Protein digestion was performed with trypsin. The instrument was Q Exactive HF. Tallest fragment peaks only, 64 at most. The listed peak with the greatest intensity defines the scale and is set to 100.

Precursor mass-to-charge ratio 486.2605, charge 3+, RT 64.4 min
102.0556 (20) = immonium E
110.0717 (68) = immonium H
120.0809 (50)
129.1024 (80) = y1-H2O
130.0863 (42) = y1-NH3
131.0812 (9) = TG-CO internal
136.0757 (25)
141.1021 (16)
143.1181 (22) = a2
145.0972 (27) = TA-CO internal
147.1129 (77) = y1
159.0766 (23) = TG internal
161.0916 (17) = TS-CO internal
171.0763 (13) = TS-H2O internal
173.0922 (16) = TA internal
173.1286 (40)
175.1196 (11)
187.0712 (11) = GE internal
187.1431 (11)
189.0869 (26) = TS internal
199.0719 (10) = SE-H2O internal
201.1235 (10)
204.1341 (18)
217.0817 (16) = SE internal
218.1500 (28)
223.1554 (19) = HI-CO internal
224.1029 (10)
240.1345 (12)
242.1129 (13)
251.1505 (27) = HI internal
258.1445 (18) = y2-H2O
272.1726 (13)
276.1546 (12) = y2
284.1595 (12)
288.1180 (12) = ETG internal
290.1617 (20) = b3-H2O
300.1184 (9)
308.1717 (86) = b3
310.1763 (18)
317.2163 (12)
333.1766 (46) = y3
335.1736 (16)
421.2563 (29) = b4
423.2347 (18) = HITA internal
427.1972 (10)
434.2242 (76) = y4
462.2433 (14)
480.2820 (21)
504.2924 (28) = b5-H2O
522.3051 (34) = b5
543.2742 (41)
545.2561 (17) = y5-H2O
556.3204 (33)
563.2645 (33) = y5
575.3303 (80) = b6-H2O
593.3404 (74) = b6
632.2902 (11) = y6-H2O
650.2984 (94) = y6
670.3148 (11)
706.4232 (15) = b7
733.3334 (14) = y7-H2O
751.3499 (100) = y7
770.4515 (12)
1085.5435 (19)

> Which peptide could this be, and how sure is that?
AVHITAITSETGEK
Match probability: 99%